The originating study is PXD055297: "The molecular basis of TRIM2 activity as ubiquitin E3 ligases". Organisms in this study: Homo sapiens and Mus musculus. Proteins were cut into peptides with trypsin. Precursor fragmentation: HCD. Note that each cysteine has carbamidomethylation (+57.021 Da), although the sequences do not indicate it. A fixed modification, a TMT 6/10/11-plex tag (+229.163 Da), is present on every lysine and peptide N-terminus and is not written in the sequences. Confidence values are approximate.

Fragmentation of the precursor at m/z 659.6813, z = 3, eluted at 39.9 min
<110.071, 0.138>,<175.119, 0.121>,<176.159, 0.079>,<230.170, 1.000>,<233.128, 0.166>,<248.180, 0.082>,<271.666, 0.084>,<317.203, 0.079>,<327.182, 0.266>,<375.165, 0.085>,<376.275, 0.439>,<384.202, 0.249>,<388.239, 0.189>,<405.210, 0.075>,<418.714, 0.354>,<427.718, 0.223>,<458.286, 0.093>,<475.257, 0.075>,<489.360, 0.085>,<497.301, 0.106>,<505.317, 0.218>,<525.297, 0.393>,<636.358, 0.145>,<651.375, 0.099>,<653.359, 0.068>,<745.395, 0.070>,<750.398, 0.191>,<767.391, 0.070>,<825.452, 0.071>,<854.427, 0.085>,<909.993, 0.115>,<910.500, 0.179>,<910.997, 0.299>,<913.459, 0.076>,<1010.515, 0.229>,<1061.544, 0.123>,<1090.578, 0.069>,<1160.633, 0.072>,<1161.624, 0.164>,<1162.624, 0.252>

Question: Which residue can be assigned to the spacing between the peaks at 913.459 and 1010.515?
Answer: The gap amounts to 97.056; the matching residue is proline (P) at residue mass 97.053.

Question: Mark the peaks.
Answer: 376.275: y1, 505.317: y2, 636.358: y3, 750.398: y4, 913.459: y5, 1010.515: y6, 317.203: b1, 388.239: b2, 525.297: b3, 653.359: b4, 327.182: b4^2, 767.391: b5, 384.202: b5^2, 854.427: b6, 427.718: b6^2, 418.714: b6-H2O^2, 475.257: b7-H2O^2, 497.301: a3, 375.165: int(PYN), 110.071: Imm-H, 230.170: tag ion

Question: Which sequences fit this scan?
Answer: {"SAHQNSLPYNMEK": "99%"}